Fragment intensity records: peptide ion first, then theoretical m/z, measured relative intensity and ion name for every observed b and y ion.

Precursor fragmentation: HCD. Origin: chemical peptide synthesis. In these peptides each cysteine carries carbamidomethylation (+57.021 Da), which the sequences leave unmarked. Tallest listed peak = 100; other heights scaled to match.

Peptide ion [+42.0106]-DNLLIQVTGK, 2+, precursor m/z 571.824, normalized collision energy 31
645.393  100 "y6"
758.477  87 "y7"
385.172  75 "b3"
272.088  74 "b2"
532.309  32 "y5"
305.182  26 "y3"
498.256  25 "b4"
404.250  19 "y4"
204.134  14 "y2"
871.561  8 "y8"
147.113  7 "y1"
611.340  7 "b5"
985.604  2 "y9"
323.200  1 "y6++"
838.467  1 "b7"

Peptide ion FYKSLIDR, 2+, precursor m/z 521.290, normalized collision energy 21
603.346  100 "y5"
731.441  89 "y6"
366.224  84 "y6++"
447.756  32 "y7++"
311.139  27 "b2"
175.119  16 "y1"
516.314  15 "y4"
867.461  15 "b7"
403.230  12 "y3"
439.234  12 "b3"
526.266  8 "b4"
894.504  8 "y7"
290.146  3 "y2"
302.177  2 "y5++"
639.350  2 "b5"
752.434  2 "b6"

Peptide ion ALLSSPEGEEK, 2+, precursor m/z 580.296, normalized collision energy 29
862.379  100 "y8"
975.463  71 "y9"
185.128  65 "b2"
688.315  55 "y6"
775.347  42 "y7"
298.213  14 "b3"
462.219  8 "y4"
388.177  6 "y7++"
488.235  6 "y9++"
147.113  5 "y1"
385.245  5 "b4"
276.155  4 "y2"
344.661  4 "y6++"
591.262  3 "y5"
472.277  2 "b5"

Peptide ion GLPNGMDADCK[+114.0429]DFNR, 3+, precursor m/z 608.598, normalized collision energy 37
551.257  100 "y4"
436.230  72 "y3"
953.426  43 "y6"
1068.453  31 "y7"
1139.490  31 "y8"
175.119  29 "y1"
793.395  29 "y5"
1254.517  29 "y9"
289.162  23 "y2"
1442.579  12 "y11"
171.113  9 "b2"
721.793  9 "y11++"
477.217  7 "y6++"
693.282  4 "y10++"

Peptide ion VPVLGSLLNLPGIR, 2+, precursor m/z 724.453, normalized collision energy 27
674.919  100 "y13++"
1039.626  96 "y10"
1152.710  63 "y11"
197.128  51 "b2"
442.277  51 "y4"
782.488  43 "y7"
296.197  42 "b3"
669.404  35 "y6"
409.281  30 "b4"
982.604  26 "y9"
1251.778  26 "y12"
895.572  19 "y8"
666.419  18 "b7"
555.361  14 "y5"
1006.630  13 "b10"
466.302  11 "b5"
779.503  9 "b8"
553.334  7 "b6"
576.859  7 "y11++"
175.119  6 "y1"
893.545  5 "b9"
626.393  4 "y12++"
345.224  3 "y3"
1348.831  3 "y13"
1273.788  2 "b13"